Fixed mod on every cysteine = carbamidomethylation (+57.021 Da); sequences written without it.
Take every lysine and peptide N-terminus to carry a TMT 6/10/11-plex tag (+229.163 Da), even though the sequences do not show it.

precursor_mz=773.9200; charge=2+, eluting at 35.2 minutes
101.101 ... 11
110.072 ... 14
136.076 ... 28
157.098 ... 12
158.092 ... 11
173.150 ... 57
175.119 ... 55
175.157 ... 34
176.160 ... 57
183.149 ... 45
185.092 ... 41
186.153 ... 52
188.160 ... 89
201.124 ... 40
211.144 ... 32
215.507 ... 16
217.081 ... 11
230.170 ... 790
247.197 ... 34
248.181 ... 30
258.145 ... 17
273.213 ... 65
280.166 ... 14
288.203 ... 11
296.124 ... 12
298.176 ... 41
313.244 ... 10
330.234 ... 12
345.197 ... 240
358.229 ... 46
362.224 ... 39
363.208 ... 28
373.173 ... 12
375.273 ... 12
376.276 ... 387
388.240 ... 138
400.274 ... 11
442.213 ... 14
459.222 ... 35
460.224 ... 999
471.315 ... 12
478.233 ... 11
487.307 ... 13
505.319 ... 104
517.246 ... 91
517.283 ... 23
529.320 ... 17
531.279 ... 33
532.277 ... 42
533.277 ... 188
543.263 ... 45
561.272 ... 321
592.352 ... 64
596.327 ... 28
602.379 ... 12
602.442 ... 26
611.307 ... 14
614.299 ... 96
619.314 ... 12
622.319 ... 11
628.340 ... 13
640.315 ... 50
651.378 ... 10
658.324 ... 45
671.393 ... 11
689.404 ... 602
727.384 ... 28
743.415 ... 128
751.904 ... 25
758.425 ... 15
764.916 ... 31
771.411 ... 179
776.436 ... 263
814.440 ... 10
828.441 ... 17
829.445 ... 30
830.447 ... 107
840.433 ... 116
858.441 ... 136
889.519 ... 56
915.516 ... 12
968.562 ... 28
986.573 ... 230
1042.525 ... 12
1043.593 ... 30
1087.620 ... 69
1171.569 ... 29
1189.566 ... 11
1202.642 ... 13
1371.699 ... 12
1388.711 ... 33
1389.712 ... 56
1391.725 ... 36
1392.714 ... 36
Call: DDTPLSPSEK
Conf.: probable, 90%
PTMs: only the fixed ones
Theoretical neutral mass: 1545.8292 Da
Error: -2.4 ppm
Explained intensity: 76%
Order not shown by the fragments: none
Peak annotations:
460.22 b2
230.17 whole tag
689.40 y4
376.28 y1
561.27 b3
776.44 y5
345.20 b1
986.57 y7
533.28 a3
771.41 b5
858.44 b6
743.42 a5
840.43 b6-H2O
830.45 a6
505.32 y2
1087.62 y8
592.35 y3
889.52 y6
640.32 b4-H2O
183.15 internal-PL-CO
658.32 b4
543.26 b3-H2O
298.18 internal-PLS
185.09 internal-SP
201.12 internal-LS
211.14 internal-PL
764.92 precursor-H2O++
1171.57 b9
968.56 y7-H2O
758.43 y5-H2O
611.31 internal-PLSPSE
442.21 b2-H2O
280.17 internal-PLS-H2O
1202.64 y9
487.31 y2-H2O
157.10 internal-SP-CO
1042.53 b8
671.39 y4-H2O
217.08 internal-DT

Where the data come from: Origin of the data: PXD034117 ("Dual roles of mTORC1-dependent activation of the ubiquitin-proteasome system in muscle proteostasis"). Source species: Mus musculus. Sample conditions: material: skeletal muscle. Proteins were digested with trypsin. Instrument of acquisition: Q Exactive HF.